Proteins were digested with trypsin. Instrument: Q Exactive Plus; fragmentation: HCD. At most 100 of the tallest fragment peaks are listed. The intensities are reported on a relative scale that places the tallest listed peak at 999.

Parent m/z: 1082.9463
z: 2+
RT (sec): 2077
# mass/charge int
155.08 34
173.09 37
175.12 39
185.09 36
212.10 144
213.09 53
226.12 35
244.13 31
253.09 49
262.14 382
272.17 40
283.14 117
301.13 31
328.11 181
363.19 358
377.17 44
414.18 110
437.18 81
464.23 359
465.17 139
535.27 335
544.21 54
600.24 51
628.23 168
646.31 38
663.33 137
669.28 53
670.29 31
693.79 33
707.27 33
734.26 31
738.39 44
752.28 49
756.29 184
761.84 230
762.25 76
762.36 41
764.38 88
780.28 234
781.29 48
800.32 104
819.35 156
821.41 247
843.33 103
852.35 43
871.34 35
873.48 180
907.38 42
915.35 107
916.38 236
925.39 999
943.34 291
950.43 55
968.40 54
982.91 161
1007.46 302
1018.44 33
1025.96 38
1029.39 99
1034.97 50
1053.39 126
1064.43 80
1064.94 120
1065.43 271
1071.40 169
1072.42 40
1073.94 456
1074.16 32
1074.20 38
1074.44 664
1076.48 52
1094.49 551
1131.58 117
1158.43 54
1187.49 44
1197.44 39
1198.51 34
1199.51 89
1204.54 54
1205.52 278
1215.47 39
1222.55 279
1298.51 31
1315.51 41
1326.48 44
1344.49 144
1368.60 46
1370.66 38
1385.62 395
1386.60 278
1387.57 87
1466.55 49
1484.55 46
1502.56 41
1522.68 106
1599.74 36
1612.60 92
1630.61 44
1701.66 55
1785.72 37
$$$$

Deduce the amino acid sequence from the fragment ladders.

The precursor at m/z 1082.9463, charge 2+, has a neutral mass of 2163.878 Da.

y series, reading in from the C-terminus, initial value water plus a proton (19.018):
y2 262.14: +243.12 = a mass that would fit D + K, or R + S
y3 363.19: +101.05 = T
y4 464.23: +101.04 = T
y5 535.27: +71.04 = A
y6 663.33: +128.06 = Q
y7 764.38: +101.05 = T
y9 950.43: +186.05 = a mass that would fit A + D, or E + G
y10 1007.46: +57.03 = G
y11 1094.49: +87.03 = S
y12 1222.55: +128.06 = Q
y13 1385.62: +163.07 = Y
y14 1522.68: +137.06 = H
Remaining mass between the last y ion and MH+: 642.21 = an unresolved gap

For the b series, read from the N-terminus and start from a proton (1.007):
b 780.28: +779.27 = an unresolved gap
b 943.34: +163.06 = Y
b 1071.40: +128.06 = Q
b 1158.43: +87.03 = S
b 1344.49: +186.06 = a mass that would fit W, or A + D, or E + G
b 1502.56: +158.07 = a mass that would fit A + S, or G + T
b 1630.61: +128.05 = Q
b 1701.66: +71.05 = A

Across the two ladders, b 1344.49 to the complement of y 950.43: 129.03 = E
Across the two ladders, b 1344.49 to the complement of y 764.38: 57.02 = G

From these steps alone: [gap 642.21]HYQSGEGTQATT[gap 243.12].

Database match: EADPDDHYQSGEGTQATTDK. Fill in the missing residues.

EADPDD weighs 642.213, for the gap of 642.21.
DK weighs 243.122, for the gap of 243.12.
Its calculated mass is 2163.883 Da, and the precursor gives 2163.878.

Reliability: 0.99
Ions assigned: y2 = 262.14, y3 = 363.19, y4 = 464.23, y5 = 535.27, y6 = 663.33, y7 = 764.38, y9 = 950.43, y10 = 1007.46, y11 = 1094.49, y12 = 1222.55, y13 = 1385.62, y14 = 1522.68, y14^2+ = 761.84, y15^2+ = 819.35, y17^2+ = 925.39, y18^2+ = 982.91, y19^2+ = 1018.44, b7 = 780.28, b8 = 943.34, b9 = 1071.40, b10 = 1158.43, b12 = 1344.49, b14 = 1502.56, b15 = 1630.61, b16 = 1701.66, y2-H2O = 244.13, y6-NH3 = 646.31, y11-H2O = 1076.48, y12-H2O = 1204.54, y12-NH3 = 1205.52, y13-NH3 = 1368.60, y17-H2O^2+ = 916.38, b9-H2O = 1053.39, b11-H2O = 1197.44, b12-H2O = 1326.48, b14-H2O = 1484.55, b15-H2O = 1612.60, a2 = 173.09, a7 = 752.28, a8 = 915.35, precursor-H2O^2+ = 1073.94, precursor-NH3^2+ = 1074.44, internal DP-CO = 185.09, internal DP = 213.09, internal DH = 253.09, internal HY = 301.13, internal DPD = 328.11, internal PDDH = 465.17, internal DHYQ = 544.21, internal PDDHY = 628.23, internal PDDHYQ = 756.29